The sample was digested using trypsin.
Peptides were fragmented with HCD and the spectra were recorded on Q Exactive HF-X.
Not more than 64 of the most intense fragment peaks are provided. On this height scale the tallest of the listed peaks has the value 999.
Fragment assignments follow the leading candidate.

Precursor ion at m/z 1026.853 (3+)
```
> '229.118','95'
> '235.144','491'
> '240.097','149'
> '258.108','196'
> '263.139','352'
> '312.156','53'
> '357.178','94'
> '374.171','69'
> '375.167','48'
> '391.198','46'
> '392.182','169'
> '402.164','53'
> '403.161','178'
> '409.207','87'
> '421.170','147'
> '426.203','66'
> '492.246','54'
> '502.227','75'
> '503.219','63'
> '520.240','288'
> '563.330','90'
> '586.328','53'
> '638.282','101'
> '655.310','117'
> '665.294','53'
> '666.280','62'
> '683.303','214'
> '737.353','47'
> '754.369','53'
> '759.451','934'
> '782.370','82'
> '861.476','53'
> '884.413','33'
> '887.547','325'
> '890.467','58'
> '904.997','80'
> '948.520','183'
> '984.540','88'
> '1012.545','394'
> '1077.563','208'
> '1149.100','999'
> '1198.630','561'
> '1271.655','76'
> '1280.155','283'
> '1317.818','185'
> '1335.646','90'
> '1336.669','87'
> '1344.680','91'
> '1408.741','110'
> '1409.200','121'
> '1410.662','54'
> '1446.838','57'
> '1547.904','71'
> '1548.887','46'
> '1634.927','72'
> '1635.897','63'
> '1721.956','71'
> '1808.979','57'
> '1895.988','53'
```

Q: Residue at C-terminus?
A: R, that is, arginine.

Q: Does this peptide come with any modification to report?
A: The answer is no.

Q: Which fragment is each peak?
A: 229.118 is VE internal, 235.144 is a2, 240.097 is EQ-H2O internal, 258.108 is EQ internal, 263.139 is b2, 357.178 is VEQ internal, 374.171 is b3-H2O, 391.198 is QYV internal, 392.182 is b3, 403.161 is EQY-H2O internal, 421.170 is EQY internal, 492.246 is a4, 502.227 is b4-H2O, 503.219 is b4-NH3, 520.240 is b4, 563.330 is y4, 655.310 is a5, 665.294 is b5-H2O, 666.280 is b5-NH3, 683.303 is b5, 759.451 is y6, 782.370 is b6, 861.476 is y15++, 887.547 is y7, 904.997 is y16++, 948.520 is y17++, 1012.545 is y19++, 1149.100 is y22++, 1198.630 is y23++, 1271.655 is y24-NH3++, 1280.155 is y24++, 1317.818 is y11, 1446.838 is y12, 1547.904 is y13, 1634.927 is y14, 1721.956 is y15, 1808.979 is y16

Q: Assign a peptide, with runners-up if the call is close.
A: YVEQYVGSEGASSSSTEGFLLKPVFLQR (very strong)